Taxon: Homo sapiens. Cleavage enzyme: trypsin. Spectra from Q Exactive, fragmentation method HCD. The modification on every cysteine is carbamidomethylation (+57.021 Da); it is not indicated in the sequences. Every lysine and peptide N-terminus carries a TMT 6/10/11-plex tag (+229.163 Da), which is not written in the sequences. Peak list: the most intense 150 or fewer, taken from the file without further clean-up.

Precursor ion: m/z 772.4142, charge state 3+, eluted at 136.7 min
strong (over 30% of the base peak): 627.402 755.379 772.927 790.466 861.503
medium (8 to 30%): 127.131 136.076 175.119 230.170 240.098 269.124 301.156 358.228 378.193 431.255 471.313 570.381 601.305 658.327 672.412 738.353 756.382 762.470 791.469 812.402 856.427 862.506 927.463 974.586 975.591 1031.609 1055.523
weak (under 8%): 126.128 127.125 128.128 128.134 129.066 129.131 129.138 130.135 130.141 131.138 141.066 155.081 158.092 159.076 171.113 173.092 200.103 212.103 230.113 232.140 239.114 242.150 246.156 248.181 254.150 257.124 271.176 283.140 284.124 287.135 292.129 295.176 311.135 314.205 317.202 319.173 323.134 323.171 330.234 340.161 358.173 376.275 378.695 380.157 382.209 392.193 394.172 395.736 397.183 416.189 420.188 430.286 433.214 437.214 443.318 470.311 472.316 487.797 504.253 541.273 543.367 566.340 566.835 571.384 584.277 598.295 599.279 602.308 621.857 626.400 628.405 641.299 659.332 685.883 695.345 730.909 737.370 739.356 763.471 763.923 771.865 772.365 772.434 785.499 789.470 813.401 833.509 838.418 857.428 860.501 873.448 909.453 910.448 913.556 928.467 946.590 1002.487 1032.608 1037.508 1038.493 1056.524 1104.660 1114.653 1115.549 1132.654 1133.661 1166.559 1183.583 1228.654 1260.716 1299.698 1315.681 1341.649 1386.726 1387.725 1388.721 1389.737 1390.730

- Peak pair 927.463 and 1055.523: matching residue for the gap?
  Gap: 128.060 | Match: glutamine (Q) | Residue mass: 128.059

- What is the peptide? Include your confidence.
  QIVGYAIGTQQATPGPANSGR
Estimated probability: 0.99

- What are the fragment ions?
  175.119 y1
232.140 y2
319.173 y3
433.214 y4
504.253 y5
601.305 y6
301.156 y6(2+)
658.327 y7
755.379 y8
378.193 y8(2+)
856.427 y9
927.463 y10
1055.523 y11
1183.583 y12
1341.649 y14
358.228 b1
471.313 b2
570.381 b3
627.402 b4
790.466 b5
861.503 b6
974.586 b7
1031.609 b8
1132.654 b9
1260.716 b10
158.092 y1-NH3
416.189 y4-NH3
584.277 y6-NH3
641.299 y7-NH3
737.370 y8-H2O
738.353 y8-NH3
838.418 y9-H2O
909.453 y10-H2O
1037.508 y11-H2O
1038.493 y11-NH3
1166.559 y12-NH3
1114.653 b9-H2O
330.234 a1
443.318 a2
762.470 a5
833.509 a6
946.590 a7
1104.660 a9
141.066 GT-H2O internal
155.081 PG internal
159.076 GT internal
171.113 IG internal
173.092 AT internal
200.103 QA internal
212.103 TQ-H2O internal
230.113 TQ internal
242.150 AIG internal
257.124 QQ internal
269.124 GTQ-H2O internal
283.140 PAN internal
287.135 GTQ internal
292.129 GYA internal
323.171 PGPA internal
340.161 GPAN internal
358.173 TQQ internal
437.214 PGPAN internal
136.076 immonium Y
230.170 cleaved tag
126.128 reporter ion
127.125 reporter ion
127.131 reporter ion
128.128 reporter ion
128.134 reporter ion
129.131 reporter ion
129.138 reporter ion
130.135 reporter ion
130.141 reporter ion
131.138 reporter ion
378.695 y8(2+) M+1
472.316 b2 M+1
571.384 b3 M+1
602.308 y6 M+1
628.405 b4 M+1
659.332 y7 M+1
739.356 y8-NH3 M+1
756.382 y8 M+1
763.471 a5 M+1
791.469 b5 M+1
857.428 y9 M+1
862.506 b6 M+1
928.467 y10 M+1
975.591 b7 M+1
1032.608 b8 M+1
1056.524 y11 M+1
1133.661 b9 M+1
Probably mixed in: SLLEIQQEEAR (2+, m/z 772.93): y2 246.156, b2 430.286, b3 543.367, b4 672.412, b5 785.499, y7 873.448, b6 913.556, y8 1002.487, y10 1228.654, b9 1299.698